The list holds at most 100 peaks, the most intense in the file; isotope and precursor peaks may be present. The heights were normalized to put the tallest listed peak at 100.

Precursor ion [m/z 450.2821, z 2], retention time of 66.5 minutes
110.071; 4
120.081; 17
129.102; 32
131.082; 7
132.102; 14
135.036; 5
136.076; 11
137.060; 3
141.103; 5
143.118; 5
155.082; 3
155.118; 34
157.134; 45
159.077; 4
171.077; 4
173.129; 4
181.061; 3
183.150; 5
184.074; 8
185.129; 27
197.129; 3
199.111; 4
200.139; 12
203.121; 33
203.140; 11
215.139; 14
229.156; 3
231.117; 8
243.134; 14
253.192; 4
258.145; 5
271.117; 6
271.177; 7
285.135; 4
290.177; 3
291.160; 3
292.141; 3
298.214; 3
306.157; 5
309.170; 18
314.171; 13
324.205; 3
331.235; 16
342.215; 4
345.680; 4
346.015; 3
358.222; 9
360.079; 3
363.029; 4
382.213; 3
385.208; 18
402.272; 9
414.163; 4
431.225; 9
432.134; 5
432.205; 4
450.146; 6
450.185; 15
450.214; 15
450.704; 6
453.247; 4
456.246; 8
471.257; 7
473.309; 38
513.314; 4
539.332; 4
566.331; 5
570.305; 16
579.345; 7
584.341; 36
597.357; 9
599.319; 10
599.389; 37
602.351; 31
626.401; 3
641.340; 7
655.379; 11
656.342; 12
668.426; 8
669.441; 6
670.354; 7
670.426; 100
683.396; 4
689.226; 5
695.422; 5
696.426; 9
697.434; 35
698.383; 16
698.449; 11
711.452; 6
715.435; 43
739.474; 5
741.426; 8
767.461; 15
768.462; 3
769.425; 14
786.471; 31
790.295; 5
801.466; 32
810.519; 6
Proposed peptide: IALEAAKAL 0.99
Intensity explained: 33%
Backbone bonds with an ion: 8 of 8
Protein: Coatomer subunit alpha (COPA, P53621)
Position in protein: 660-668
Organism: Homo sapiens
Measured neutral mass: 898.550 Da
Order not shown by the fragments: none
Ions assigned:
  132.102 y1
  157.134 a2
  185.129 b2
  203.140 y2
  271.177 internal AAK
  298.214 b3
  314.171 internal ALE
  331.235 y3
  342.215 internal AAKA
  358.222 y7^2
  385.208 internal ALEA
  402.272 y4
  473.309 y5
  584.341 y6-H2O
  602.351 y6
  697.434 b7
  715.435 y7
  786.471 y8

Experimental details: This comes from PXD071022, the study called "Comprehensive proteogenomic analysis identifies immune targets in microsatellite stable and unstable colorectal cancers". This sample is of Homo sapiens origin. Experimental condition: material: primary tumor tissue (colon); clinical group: colorectal adenocarcinoma; extract: HLA class I peptides (W6/32 immunoprecipitation). These peptides were analyzed without prior protease digestion. The mass spectrometer used for acquisition was Orbitrap Ascend.